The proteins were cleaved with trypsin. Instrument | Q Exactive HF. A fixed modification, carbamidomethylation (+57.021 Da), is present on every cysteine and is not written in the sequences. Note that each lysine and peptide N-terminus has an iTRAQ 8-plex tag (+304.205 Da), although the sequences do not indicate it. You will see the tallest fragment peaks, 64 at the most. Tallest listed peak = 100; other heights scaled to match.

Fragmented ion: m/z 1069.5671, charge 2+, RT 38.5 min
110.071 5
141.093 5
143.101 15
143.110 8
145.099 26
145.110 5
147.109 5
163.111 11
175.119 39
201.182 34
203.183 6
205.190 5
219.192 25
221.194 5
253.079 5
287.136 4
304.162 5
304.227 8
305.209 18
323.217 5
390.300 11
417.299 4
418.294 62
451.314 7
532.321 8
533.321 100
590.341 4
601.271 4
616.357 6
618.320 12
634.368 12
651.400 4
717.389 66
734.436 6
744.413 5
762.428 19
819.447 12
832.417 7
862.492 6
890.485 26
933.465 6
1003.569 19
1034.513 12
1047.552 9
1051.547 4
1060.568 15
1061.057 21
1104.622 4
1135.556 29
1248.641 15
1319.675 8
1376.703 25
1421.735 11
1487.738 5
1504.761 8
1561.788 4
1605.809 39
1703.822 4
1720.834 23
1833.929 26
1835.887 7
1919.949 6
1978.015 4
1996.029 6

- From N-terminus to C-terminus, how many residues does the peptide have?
  Its length is 17 residues.

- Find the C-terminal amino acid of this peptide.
  Arginine, symbol R.

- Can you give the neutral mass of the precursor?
  Computed: 2137.120 Da. Method: (m/z − 1.00728) × 2.

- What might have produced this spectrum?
  LDTQGAITTTDVSNIER
Estimated probability: 0.99

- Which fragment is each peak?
  y1 = 175.12 | y2-NH3 = 287.14 | y2 = 304.16 | a1 = 390.30 | b1 = 418.29 | b2 = 533.32 | b3-H2O = 616.36 | y5 = 618.32 | b3 = 634.37 | y6 = 717.39 | a4 = 734.44 | b4-H2O = 744.41 | b4 = 762.43 | b5 = 819.45 | y7 = 832.42 | a6 = 862.49 | b6 = 890.49 | y8 = 933.47 | b7 = 1003.57 | y9 = 1034.51 | prec-H2O²⁺ = 1060.57 | prec-NH3²⁺ = 1061.06 | b8 = 1104.62 | y10 = 1135.56 | y11 = 1248.64 | y12 = 1319.68 | y13 = 1376.70 | b11 = 1421.74 | y14-NH3 = 1487.74 | y14 = 1504.76 | y15 = 1605.81 | y16-NH3 = 1703.82 | y16 = 1720.83

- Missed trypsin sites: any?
  It has none.

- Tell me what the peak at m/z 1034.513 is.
  The peak at m/z 1034.513 belongs to y9, i.e. the last 9 residues (TTDVSNIER), charge 1+.

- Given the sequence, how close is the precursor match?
  Calculated m/z 1069.5657 implies an error of +1.3 ppm.

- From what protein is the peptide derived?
  Phosphotransferase (B1N691), residues 326 to 342.